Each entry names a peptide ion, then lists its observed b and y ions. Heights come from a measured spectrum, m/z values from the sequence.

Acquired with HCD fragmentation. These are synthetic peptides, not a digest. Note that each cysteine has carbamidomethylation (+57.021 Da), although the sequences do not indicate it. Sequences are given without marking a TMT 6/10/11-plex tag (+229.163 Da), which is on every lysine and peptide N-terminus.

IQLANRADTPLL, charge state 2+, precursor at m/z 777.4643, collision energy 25
245.19 = 2% y2
342.24 = 17% y3
343.25 = 20% b1
443.29 = 7% y4
463.29 = 4% b6^2
471.31 = 6% b2
498.81 = 3% b7^2
556.32 = 100% b8^2
584.40 = 5% b3
606.34 = 2% y11^2
606.85 = 32% b9^2
711.92 = 49% b11^2
925.58 = 2% b6
970.53 = 6% y9
1083.62 = 6% y10
1111.64 = 7% b8
1211.67 = 12% y11
1212.69 = 15% b9

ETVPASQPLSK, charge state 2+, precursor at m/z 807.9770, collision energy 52
359.21 = 100% b1
376.28 = 12% y1
460.26 = 63% b2
463.31 = 15% y2
559.33 = 18% b3
576.39 = 3% y3
656.38 = 2% b4
673.44 = 8% y4
727.42 = 2% b5

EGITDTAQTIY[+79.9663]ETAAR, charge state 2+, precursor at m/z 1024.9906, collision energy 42
175.12 = 100% y1
246.16 = 24% y2
317.19 = 21% y3
359.21 = 72% b1
416.23 = 97% b2
418.24 = 47% y4
529.32 = 46% b3
547.28 = 11% y5
630.37 = 20% b4
745.39 = 75% b5
790.31 = 7% y6
846.44 = 29% b6
903.40 = 5% y7
917.48 = 24% b7
1004.44 = 7% y8
1045.54 = 15% b8
1146.58 = 9% b9
1203.54 = 4% y10
1304.59 = 7% y11

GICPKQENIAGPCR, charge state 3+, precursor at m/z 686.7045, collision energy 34
175.12 = 78% y1
287.19 = 33% b1
400.28 = 44% b2
432.20 = 11% y3
489.22 = 44% y4
507.81 = 56% b5^2
560.31 = 33% b3
571.84 = 33% b6^2
636.36 = 56% b7^2
673.35 = 22% y6
693.38 = 100% b8^2
749.93 = 89% b9^2
785.44 = 56% b10^2
787.39 = 22% y7
813.96 = 44% b11^2
829.92 = 33% y12^2
942.50 = 22% b13^2